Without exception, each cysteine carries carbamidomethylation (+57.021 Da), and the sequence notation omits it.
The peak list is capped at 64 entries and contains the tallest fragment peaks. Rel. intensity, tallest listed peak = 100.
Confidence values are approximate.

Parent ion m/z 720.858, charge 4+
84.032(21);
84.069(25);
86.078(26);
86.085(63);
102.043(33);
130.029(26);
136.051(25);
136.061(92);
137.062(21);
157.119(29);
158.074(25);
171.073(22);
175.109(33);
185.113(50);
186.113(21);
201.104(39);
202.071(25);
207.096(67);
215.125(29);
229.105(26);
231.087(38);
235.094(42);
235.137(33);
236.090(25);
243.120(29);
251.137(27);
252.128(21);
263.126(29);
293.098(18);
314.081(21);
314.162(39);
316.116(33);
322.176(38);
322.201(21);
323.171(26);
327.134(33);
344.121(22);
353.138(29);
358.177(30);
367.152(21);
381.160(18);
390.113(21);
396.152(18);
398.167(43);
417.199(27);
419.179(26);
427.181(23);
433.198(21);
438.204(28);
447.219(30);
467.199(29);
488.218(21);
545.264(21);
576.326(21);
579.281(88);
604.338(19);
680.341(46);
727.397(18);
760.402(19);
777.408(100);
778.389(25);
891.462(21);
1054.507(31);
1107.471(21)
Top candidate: YAYVMTELSNEVIALEYNPTAGEFR
Conf.: toss-up, 60%
Labelled peaks: 398.17 b3 | 579.28 y5 | 680.34 y6 | 1054.51 y9

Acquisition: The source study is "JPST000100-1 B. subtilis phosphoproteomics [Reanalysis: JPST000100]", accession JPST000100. Material from Bacillus subtilis was analysed. The sample: extract: phosphopeptide enrichment. Digestion enzyme: trypsin. Instrument: TripleTOF 5600.